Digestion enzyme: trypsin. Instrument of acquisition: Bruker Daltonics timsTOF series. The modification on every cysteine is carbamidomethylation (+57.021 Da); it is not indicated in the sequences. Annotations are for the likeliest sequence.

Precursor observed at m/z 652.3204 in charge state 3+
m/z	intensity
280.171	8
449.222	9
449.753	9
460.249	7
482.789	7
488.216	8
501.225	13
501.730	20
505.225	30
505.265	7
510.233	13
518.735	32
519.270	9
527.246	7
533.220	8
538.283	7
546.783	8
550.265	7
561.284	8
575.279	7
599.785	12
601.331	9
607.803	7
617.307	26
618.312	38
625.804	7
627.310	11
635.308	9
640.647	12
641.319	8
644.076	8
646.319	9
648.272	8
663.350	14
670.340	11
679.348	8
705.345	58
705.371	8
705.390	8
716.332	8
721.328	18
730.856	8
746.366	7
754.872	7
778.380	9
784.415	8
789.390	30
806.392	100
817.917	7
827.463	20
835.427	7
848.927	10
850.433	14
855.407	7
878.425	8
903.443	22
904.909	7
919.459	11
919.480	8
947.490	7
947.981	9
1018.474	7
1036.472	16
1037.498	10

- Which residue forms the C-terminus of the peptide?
  Lysine [K].

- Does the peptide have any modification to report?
  No, nothing to report.

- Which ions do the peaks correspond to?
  {"y4": 505.225, "y5": 618.312, "y6": 705.345, "y7": 806.392, "y8": 919.480, "y8++": 460.249, "y15++": 848.927, "b6": 679.348, "b9": 1036.472, "b9++": 518.735, "b10++": 575.279, "b11++": 625.804, "b16++": 904.909, "y13-H2O++": 754.872, "b7-H2O": 789.390, "b8-H2O": 903.443, "b9-H2O": 1018.474, "b9-NH3++": 510.233, "precursor-H2O+++": 646.319}

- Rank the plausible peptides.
  EELGHLQNDLTSLENDK, firm

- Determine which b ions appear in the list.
  b6, b9, b10, b11 and b16.

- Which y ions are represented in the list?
  y4, y5, y6, y7, y8 and y15.

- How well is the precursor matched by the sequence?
  By calculation the m/z is 652.3166, which means an error of +5.8 ppm.

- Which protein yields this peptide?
  POF1B actin binding protein (POF1B, F1S1P8, Sus scrofa), residues 340 to 356.